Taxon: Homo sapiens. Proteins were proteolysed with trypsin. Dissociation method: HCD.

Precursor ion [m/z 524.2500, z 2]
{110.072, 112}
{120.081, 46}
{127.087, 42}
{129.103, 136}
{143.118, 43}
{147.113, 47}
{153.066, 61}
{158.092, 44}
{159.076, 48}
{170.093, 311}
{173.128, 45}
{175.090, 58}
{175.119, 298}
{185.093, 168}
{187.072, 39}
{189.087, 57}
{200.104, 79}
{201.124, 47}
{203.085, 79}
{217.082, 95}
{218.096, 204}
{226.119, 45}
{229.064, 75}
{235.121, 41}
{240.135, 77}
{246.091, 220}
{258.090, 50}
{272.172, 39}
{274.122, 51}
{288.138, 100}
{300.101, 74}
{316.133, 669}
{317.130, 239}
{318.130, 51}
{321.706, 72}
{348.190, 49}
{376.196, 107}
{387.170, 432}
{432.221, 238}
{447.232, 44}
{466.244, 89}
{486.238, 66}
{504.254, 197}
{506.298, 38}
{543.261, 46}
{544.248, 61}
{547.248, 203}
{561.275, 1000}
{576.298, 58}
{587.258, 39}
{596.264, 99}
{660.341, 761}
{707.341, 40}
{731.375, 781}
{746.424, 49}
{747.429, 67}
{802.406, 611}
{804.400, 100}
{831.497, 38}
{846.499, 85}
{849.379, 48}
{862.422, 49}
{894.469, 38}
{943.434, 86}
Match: [+43.0058]-AAMAVGGAGGSR (0.90); alternatively NMAALDAADR (0.05)
More than one sequence is compatible with the scan.
Intensity explained: 40%
Cleavages seen: 8 of 11
Protein match: Protein arginine N-methyltransferase 5 (PRMT5, O14744)
Position in protein: 2-13
Species: Homo sapiens
Neutral mass: 1046.485 Da
Ion assignments, assuming the first:
158.092,a2
175.119,y1
274.122,int AMA
317.130,b3
376.196,y4
447.232,y5
486.238,y6-H2O
504.254,y6
543.261,y7-H2O
544.248,b6
561.275,y7
660.341,y8
731.375,y9
862.422,y10